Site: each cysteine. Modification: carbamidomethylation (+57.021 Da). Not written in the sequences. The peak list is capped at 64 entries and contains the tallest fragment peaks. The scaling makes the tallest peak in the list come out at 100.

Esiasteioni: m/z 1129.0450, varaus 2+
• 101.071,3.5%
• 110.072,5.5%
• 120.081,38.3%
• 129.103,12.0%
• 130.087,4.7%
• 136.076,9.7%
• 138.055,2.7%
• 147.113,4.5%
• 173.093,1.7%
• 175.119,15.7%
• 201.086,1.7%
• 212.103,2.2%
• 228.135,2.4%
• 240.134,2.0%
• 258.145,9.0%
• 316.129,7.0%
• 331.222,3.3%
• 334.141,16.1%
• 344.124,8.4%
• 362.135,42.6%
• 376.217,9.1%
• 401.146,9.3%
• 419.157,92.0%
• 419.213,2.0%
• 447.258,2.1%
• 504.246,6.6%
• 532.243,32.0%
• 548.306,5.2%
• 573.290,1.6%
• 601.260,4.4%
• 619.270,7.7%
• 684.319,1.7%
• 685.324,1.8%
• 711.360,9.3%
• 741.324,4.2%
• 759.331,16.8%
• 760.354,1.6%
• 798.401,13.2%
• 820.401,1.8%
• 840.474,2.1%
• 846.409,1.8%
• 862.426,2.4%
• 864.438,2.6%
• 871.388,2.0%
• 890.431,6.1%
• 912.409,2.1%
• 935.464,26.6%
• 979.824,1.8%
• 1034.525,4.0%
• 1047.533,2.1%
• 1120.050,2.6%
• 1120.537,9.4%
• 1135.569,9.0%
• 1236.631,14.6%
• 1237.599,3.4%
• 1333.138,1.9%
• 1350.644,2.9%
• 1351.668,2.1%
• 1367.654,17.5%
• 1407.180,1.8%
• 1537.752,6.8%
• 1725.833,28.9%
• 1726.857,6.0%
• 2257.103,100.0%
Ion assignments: y1 147.113, y3 376.217, y4 447.258, y5 548.306, y6 711.360, y7 798.401, y8 935.464, y9 1034.525, y10 1135.569, y11 1236.631, y12 1367.654, y14 1537.752, y16 1725.833, b3 362.135, b4 419.157, b5 532.243, b6 619.270, b9 890.431, y1-H2O 129.103, y1-NH3 130.087, y2-NH3 258.145, y12-NH3 1350.644, b3-H2O 344.124, b4-H2O 401.146, b6-H2O 601.260, b8-H2O 759.331, a3 334.141, a5 504.246, a9 862.426, precursor-H2O^2+ 1120.050, precursor-NH3^2+ 1120.537, internal TA 173.093, Imm-Q 101.071, Imm-H 110.072, Imm-F 120.081, Imm-Y 136.076
Candidate sequences:
#1 (fo)-EGFGISTGLMTTVHSYTATQK	good
Modified residues: formylation on the N-terminus; Elemental formula: C98H153N25O34S; Monoisotopic mass: 2256.0732 Da; Precursor mass error: +1.0 ppm; Intensity explained: 73%; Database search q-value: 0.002

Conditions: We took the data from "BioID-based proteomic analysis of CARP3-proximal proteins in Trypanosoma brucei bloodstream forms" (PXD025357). This sample is of Trypanosoma brucei origin. Experimental condition: material: cells; time: bloodstream form. Proteins were cut into peptides with trypsin. Spectrometer: Q Exactive. The software merged each recognised isotope cluster into one peak at charge 1.